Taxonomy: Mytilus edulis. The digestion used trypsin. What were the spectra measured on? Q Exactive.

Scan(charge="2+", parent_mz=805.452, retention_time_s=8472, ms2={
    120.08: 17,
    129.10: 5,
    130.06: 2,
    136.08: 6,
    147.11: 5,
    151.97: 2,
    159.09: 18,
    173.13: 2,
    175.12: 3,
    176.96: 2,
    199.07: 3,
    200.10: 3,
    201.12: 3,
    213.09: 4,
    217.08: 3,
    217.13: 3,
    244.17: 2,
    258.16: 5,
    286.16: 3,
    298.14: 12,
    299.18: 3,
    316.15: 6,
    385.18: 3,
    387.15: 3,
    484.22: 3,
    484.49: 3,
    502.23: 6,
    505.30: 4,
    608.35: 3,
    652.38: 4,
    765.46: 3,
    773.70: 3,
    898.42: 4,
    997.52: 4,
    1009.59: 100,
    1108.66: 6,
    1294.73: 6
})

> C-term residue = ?
Arginine, i.e. R.

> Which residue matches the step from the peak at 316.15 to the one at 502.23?
Gap 186.08: tryptophan (W), residue mass 186.08.

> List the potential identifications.
ESVWVPFLHLLNR, probability 90%

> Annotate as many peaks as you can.
y1 +R	175.12
y5	652.38
y6 +L	765.46
y8 +PF	1009.59
y8^2	505.30
y9 +V	1108.66
y10 +W	1294.73
b2 +ES	217.08
b3 +V	316.15
b4 +W	502.23
b2-H2O	199.07
b3-H2O	298.14
b4-H2O	484.22
internal-VW-CO	258.16
internal-VW	286.16
internal-PFLHL	608.35
imm(F)	120.08
imm(W)	159.09